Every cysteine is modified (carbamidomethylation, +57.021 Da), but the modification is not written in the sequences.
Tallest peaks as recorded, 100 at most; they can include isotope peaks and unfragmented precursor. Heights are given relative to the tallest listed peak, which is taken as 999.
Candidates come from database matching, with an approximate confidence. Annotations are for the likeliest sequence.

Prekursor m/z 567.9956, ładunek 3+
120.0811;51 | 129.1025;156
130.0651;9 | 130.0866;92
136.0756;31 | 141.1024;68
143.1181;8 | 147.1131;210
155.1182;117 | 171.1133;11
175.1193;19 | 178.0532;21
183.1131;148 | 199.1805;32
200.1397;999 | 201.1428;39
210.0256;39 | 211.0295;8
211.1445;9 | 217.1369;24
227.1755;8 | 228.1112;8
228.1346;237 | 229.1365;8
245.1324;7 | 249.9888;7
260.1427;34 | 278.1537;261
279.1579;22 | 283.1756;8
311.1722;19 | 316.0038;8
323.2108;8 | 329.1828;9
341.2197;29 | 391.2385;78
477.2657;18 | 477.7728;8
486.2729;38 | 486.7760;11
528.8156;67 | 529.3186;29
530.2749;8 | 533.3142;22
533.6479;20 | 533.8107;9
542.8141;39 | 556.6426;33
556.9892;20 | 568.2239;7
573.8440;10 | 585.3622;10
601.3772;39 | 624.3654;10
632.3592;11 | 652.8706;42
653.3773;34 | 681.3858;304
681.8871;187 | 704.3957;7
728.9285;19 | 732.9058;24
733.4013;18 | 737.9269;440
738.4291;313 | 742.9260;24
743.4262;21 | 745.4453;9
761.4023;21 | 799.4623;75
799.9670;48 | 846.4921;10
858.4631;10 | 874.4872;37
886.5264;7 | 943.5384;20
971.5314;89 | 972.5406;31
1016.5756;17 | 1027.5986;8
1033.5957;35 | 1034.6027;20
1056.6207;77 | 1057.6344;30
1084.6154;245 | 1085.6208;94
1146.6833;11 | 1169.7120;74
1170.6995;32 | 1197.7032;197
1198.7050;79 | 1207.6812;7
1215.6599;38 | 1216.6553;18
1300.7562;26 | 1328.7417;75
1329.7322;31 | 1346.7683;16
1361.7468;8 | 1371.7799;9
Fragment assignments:
200.14  a2
737.93  y13^2
738.43  y13^2 13C
681.39  y12^2
278.15  y2
228.13  b2
147.11  y1
681.89  y12^2 13C
129.10  y1-H2O
130.09  y1-NH3
391.24  y3
120.08  immonium F
652.87  y11^2
601.38  y5
201.14  a2 13C
1033.60  y8
260.14  y2-H2O
653.38  y11^2 13C
199.18  int. IL-CO
341.22  b3
217.14  int. IM-CO
279.16  y2 13C
1034.60  y8 13C
728.93  y13-H2O^2
1146.68  y9
171.11  int. LG
573.84  y9^2
624.37  y10^2
211.14  int. PI
329.18  int. LGGT
323.21  b3-H2O
530.27  int. FREP
229.14  b2 13C
227.18  int. IL
143.12  int. LG-CO
245.13  int. IM
886.53  y7
First choice: NILGGTIFREPIIMK, probability 99%
Molecular formula: C78H132N20O20S
Theoretical neutral mass: 1700.9647 Da
Backbone bonds with an ion: 11 of 14

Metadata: Enzymatic digestion was performed using trypsin. Spectra were acquired on Q Exactive.